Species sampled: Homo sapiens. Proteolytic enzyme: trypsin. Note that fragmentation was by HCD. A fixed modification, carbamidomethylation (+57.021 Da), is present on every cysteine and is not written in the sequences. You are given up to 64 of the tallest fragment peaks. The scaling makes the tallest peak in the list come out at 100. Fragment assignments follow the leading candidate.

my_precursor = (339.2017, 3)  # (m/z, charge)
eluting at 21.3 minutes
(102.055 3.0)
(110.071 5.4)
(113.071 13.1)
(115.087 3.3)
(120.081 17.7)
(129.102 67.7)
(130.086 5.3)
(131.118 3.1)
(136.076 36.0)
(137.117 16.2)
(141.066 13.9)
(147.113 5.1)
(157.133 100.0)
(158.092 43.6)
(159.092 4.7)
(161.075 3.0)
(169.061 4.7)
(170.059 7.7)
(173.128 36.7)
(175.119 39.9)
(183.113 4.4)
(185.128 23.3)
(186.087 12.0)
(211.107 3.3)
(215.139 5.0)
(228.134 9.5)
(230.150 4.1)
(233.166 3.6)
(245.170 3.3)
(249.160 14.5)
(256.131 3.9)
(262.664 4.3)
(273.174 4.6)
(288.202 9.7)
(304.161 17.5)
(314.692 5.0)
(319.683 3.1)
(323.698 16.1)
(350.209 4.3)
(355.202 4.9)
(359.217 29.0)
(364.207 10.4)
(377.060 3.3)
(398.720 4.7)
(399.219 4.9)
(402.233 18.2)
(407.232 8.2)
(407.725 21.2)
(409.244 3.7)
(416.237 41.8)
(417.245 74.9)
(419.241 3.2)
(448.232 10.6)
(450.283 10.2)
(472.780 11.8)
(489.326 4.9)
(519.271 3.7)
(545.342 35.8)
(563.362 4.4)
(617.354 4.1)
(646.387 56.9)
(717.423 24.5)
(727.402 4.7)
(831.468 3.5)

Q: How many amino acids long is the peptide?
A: It contains 9 residues.

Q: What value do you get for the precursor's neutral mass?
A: 1014.583 Da. Working: subtract the proton mass 1.00728 from the m/z, then multiply by 3.

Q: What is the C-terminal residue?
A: R (arginine).

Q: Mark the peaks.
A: 175.12 = y(1)+, 304.16 = y(2)+, 417.25 = y(3)+, 545.34 = y(4)+, 273.17 = y(4)++, 646.39 = y(5)+, 323.70 = y(5)++, 717.42 = y(6)+, 359.22 = y(6)++, 831.47 = y(7)+, 416.24 = y(7)++, 472.78 = y(8)++, 185.13 = b(2)+, 158.09 = y(1)-NH3+, 314.69 = y(5)-H2O++, 350.21 = y(6)-H2O++, 407.23 = y(7)-H2O++, 407.73 = y(7)-NH3++, 157.13 = a(2)+, 186.09 = internal NA, 228.13 = internal LN, 230.15 = internal TK, 102.06 = imm(E)

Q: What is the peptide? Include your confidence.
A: ALNATKLER (confidence 99%)

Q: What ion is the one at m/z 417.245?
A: m/z 417.245: y(3)+, the last 3 residues (LER), charge 1+.